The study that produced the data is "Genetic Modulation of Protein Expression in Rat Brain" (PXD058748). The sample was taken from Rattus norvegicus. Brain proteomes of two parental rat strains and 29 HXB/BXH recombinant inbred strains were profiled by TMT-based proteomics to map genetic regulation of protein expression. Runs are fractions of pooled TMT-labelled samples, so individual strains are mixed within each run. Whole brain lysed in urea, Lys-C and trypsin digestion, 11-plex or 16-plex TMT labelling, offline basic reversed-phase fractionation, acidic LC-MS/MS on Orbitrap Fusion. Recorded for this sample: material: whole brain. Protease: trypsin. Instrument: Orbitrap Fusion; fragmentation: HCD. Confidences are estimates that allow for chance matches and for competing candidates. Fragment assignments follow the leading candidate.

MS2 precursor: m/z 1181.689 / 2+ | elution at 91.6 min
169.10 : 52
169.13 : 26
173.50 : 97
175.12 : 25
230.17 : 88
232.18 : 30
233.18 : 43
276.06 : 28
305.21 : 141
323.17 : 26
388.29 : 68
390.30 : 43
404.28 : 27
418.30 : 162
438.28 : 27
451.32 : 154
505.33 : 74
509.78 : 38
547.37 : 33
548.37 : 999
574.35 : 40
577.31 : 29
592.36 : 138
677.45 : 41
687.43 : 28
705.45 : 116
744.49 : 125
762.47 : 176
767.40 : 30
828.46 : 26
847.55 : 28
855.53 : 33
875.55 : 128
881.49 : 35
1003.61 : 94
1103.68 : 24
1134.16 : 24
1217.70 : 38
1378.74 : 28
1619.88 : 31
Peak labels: 276.06 DC[Carbamidomethyl] internal | 305.21 cleaved tag | 390.30 a1 | 418.30 b1 | 451.32 y1 | 505.33 b2 | 548.37 y2 | 574.35 b3-H2O | 592.36 b3 | 677.45 a4 | 687.43 b4-H2O | 705.45 b4 | 744.49 y4 | 762.47 b5 | 847.55 a6 | 855.53 y5-NH3 | 875.55 b6 | 1003.61 b7 | 1217.70 b9
Call: [TMTpro]-LSSIGIQVDC[Carbamidomethyl]IQPVPK[TMTpro] (99%)
Elemental formula: C93[13C]14H182N22[15N]4O30S | Monoisotopic mass: 2361.3587 Da | Share of listed intensity explained: 76% | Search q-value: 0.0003 | From protein: Disks large-associated protein 4 (Dlgap4, P97839) | Protein positions: 664-679 | Organism: Rattus norvegicus | Measured neutral mass: 2361.363 Da | Order taken from the database: V8-D9, C10-Q12, P13-V14